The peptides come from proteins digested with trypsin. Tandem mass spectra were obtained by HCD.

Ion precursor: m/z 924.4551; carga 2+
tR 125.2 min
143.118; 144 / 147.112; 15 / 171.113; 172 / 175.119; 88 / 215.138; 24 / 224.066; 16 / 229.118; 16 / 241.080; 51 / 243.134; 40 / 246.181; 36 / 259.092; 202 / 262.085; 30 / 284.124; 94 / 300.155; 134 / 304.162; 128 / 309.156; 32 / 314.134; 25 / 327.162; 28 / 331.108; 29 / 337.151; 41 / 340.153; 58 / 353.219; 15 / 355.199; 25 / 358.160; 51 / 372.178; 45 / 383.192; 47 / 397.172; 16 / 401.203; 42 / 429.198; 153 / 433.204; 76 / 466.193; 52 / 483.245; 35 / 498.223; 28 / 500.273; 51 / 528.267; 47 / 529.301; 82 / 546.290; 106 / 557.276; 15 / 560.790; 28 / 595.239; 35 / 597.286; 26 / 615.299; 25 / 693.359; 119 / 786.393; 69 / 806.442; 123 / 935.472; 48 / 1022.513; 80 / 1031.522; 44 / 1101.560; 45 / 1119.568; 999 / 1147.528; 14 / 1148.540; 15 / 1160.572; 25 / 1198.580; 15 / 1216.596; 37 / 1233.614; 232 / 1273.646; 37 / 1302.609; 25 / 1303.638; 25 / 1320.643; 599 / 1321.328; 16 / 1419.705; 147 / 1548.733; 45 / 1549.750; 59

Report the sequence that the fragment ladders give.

Neutral precursor mass: 1846.896 Da, from m/z 924.4551 at charge 2+.

y-ion series, C-terminus onward, starting at 19.018 (water plus a proton):
y1 175.119: +156.101 = R
y2 304.162: +129.043 = E
y3 433.204: +129.042 = E
y4 546.290: +113.086 = L/I
y5 693.359: +147.069 = F
y6 806.442: +113.083 = L/I
y8 1022.513: +216.071 = a gap consistent with D + T, or E + S
y9 1119.568: +97.055 = P
y10 1233.614: +114.046 = N
y11 1320.643: +87.029 = S
y12 1419.705: +99.062 = V
Step from the last y ion to MH+: 428.20 = residues not identified by this step

Beginning at a proton (1.007), read the b ions from the N-terminus:
b2 171.113: +170.106 = a gap consistent with A + V, or G + L/I
b3 300.155: +129.042 = E
b4 429.198: +129.043 = E
b5 528.267: +99.069 = V
b6 615.299: +87.032 = S
b? 1302.609: +687.310 = residues not identified by this step

Putting the steps together: {170.106}EEVSNP{216.071}LFLEER. This is not a full sequence. Read L as L or I.

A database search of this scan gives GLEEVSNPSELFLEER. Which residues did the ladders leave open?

170.106 Da is GL, whose residues add up to 170.106.
216.071 Da is SE, whose residues add up to 216.075.
Total: 1846.895 Da calculated, 1846.896 Da from the precursor.

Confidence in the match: almost certain, 99%
Peak labels: a2 (143.12) | b2 (171.11) | y1 (175.12) | internal-LE-28 (215.14) | internal-EV (229.12) | internal-EE-18 (241.08) | internal-LE (243.13) | internal-EE (259.09) | b3 (300.16) | y2 (304.16) | internal-PSE (314.13) | internal-EEV-18 (340.15) | internal-EEV (358.16) | internal-LEE (372.18) | a4 (401.20) | b4 (429.20) | y3 (433.20) | a5 (500.27) | b5 (528.27) | y4 (546.29) | b6-18 (597.29) | b6 (615.30) | y5 (693.36) | y6 (806.44) | y8 (1022.51) | y9-18 (1101.56) | y9 (1119.57) | y10-17 (1216.60) | y10 (1233.61) | b12 (1302.61) | y11 (1320.64) | y12 (1419.71)